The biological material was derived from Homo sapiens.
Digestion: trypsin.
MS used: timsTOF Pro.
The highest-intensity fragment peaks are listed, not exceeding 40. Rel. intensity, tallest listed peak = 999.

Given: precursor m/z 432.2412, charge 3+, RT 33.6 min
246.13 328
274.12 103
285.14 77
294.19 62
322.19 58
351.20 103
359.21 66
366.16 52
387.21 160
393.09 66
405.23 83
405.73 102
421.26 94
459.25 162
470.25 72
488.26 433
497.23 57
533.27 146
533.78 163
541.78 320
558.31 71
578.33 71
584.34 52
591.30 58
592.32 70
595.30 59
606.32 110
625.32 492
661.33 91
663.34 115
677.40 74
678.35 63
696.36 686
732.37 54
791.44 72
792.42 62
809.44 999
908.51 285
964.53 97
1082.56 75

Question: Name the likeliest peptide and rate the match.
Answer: LVC[Propionamide]VLAHHFGK [very high, 99%]

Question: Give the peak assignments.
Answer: y3 (351.20); y4 (488.26); y5 (625.32); y6 (696.36); y7 (809.44); y7^2+ (405.23); y8 (908.51); y9 (1082.56); y9^2+ (541.78); b3 (387.21); y4-18 (470.25); y7-17 (792.42); y9-17^2+ (533.27); a3 (359.21); internal-VC[Propionamide]-28 (246.13); internal-VC[Propionamide] (274.12); internal-HF (285.14); internal-VLAH (421.26); internal-LAHH (459.25)

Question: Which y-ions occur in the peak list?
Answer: y3, y4, y5, y6, y7, y8 and y9.